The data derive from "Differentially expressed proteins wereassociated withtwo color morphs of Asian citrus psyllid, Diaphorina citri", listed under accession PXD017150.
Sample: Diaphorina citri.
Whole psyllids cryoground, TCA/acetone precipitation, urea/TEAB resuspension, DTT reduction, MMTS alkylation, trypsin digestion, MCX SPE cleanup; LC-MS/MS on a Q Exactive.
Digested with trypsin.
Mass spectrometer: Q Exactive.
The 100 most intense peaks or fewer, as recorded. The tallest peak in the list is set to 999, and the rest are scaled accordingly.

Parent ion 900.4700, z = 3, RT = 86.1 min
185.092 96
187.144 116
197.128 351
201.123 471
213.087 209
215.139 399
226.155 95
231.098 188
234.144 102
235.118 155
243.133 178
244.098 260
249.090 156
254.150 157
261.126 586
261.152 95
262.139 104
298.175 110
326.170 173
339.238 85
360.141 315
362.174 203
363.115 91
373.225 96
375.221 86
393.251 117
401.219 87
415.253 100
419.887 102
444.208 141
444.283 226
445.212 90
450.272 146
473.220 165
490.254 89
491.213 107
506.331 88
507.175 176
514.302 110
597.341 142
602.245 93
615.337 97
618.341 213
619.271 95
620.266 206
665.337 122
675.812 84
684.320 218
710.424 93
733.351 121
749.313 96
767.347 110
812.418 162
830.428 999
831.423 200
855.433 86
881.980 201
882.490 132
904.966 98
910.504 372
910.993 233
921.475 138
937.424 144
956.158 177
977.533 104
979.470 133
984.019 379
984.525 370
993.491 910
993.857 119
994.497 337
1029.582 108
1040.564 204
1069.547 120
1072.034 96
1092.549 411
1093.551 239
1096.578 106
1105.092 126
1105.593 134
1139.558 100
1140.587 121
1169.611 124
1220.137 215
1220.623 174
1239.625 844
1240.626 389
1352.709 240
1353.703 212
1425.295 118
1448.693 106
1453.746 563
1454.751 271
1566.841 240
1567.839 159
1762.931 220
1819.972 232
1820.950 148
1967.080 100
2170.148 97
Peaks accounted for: {"830.428": "y7", "993.491": "y8", "1239.625": "y10", "261.126": "b2", "1453.746": "y12", "1092.549": "y9", "215.139": "int. LT", "1240.626": "y10 isotope", "984.019": "y17 2+", "910.504": "y16 2+", "984.525": "y17 2+ isotope", "197.128": "b2-CH4SO", "994.497": "y8 isotope", "360.141": "int. TEE", "1454.751": "y12 isotope", "1352.709": "y11", "1566.841": "y13", "1093.551": "y9 isotope", "1819.972": "y16", "1762.931": "y15", "684.320": "int. PDKDLD", "1220.137": "y21 2+", "618.341": "y5", "1353.703": "y11 isotope", "213.087": "int. PD", "620.266": "b5", "1040.564": "y18 2+", "362.174": "b3", "881.980": "y15 2+", "231.098": "int. TE", "243.133": "int. EI", "507.175": "int. M[Oxidation]TEE", "473.220": "y4-NH3", "812.418": "y7-H2O", "1567.839": "y13 isotope", "254.150": "int. GPV", "249.090": "int. M[Oxidation]T", "937.424": "b8", "1105.593": "y19 2+ isotope", "1105.092": "y19 2+", "1169.611": "y20 2+", "733.351": "b6", "187.144": "int. LT-CO", "298.175": "b3-CH4SO", "491.213": "b4", "1096.578": "b19-H2O 2+", "262.139": "y2", "1967.080": "y17", "185.092": "int. PD-CO", "602.245": "b5-H2O", "490.254": "y4", "401.219": "int. FGPV", "375.221": "y3"}
Rank 1: IM[Oxidation]TEEIFGPVLTIFVYPDKDLDK, probability 99%
Mods: oxidation on M2; Elemental formula: C126H195N25O38S; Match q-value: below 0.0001; Taxon: Diaphorina citri